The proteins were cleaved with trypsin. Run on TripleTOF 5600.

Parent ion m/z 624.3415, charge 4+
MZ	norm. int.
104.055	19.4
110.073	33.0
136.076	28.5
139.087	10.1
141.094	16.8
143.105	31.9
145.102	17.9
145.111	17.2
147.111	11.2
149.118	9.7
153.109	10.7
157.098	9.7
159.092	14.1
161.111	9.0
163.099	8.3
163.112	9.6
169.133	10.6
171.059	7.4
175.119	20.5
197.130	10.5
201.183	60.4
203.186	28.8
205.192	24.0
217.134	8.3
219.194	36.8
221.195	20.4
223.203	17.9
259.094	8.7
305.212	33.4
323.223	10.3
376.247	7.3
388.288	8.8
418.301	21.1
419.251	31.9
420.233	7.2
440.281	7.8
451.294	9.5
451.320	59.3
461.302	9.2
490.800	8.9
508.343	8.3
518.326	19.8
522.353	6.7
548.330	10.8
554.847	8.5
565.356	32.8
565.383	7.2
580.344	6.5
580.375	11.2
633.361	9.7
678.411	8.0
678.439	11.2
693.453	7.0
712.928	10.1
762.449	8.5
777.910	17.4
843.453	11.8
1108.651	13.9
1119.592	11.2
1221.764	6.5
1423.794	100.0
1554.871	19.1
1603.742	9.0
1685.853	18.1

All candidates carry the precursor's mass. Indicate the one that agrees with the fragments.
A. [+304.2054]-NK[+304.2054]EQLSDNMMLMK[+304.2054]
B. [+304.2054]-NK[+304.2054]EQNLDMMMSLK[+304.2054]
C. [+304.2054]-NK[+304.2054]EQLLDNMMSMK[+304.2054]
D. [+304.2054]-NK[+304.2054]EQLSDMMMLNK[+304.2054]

Candidate D. Match counts for b and y ions: 6 for A, 4 for B, 5 for C and 12 for D.

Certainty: almost certain, 99%
Peaks accounted for: 104.055 = M immonium | 305.212 = tag ion | 419.251 = b1 | 451.320 = y1 | 490.800 = b3++ | 548.330 = y2-NH3 | 565.356 = y2 | 678.439 = y3 | 777.910 = b8++ | 843.453 = b9++ | 1108.651 = b4 | 1221.764 = b5 | 1423.794 = b7 | 1554.871 = b8 | 1685.853 = b9